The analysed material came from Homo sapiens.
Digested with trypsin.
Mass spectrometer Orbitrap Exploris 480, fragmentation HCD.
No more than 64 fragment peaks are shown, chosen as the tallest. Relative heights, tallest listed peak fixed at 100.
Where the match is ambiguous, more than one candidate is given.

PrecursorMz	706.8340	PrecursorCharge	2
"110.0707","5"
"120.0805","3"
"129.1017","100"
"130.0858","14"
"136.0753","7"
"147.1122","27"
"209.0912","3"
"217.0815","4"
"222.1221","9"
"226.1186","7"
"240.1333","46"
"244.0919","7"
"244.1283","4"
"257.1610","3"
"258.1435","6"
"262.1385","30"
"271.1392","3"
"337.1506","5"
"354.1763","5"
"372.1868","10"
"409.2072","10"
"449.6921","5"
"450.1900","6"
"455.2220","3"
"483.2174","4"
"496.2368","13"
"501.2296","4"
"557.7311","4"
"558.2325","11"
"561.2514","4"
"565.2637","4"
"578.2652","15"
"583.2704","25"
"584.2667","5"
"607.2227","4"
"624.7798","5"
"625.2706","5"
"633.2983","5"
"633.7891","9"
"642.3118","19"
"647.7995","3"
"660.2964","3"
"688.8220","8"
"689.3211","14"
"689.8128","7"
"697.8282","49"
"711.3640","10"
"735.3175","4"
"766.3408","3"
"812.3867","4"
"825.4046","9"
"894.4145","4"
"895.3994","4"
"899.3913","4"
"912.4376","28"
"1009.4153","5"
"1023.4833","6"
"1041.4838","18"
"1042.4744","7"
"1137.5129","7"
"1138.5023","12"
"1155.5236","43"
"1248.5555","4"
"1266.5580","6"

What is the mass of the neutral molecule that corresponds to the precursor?
The expression (m/z − 1.00728) × 2 evaluates to 1411.653 Da.

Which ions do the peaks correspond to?
imm(F) at 120.0805; y_1-H2O at 129.1017; y_1-NH3 at 130.0858; y_1 at 147.1122; int. ES at 217.0815; b_2-H2O at 240.1333; int. NE at 244.0919; y_2-H2O at 244.1283; b_2 at 258.1435; y_2 at 262.1385; b_3-H2O at 354.1763; b_3 at 372.1868; y_3 at 409.2072; b_4-H2O at 483.2174; y_4 at 496.2368; b_4 at 501.2296; y_5-H2O at 565.2637; y_10^2 at 578.2652; y_5 at 583.2704; b_11-H2O^2 at 624.7798; b_11-NH3^2 at 625.2706; y_11^2 at 642.3118; precursor-H2O^2 at 697.8282; y_6 at 711.3640; b_7-H2O at 812.3867; y_7 at 825.4046; y_8 at 912.4376; y_9 at 1041.4838; y_10-H2O at 1137.5129; y_10-NH3 at 1138.5023; y_10 at 1155.5236; b_11-H2O at 1248.5555; b_11 at 1266.5580

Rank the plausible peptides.
#1 EKNESNKSSFDK (confidence 0.99)

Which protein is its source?
FACT complex subunit SPT16 (SUPT16H, Q9Y5B9), residues 109 to 120.

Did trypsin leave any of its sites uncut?
Missed cleavages: 2; C-terminal to K2 and K7.

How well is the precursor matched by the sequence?
Using the theoretical m/z of 706.8362, one obtains an error of -3.2 ppm.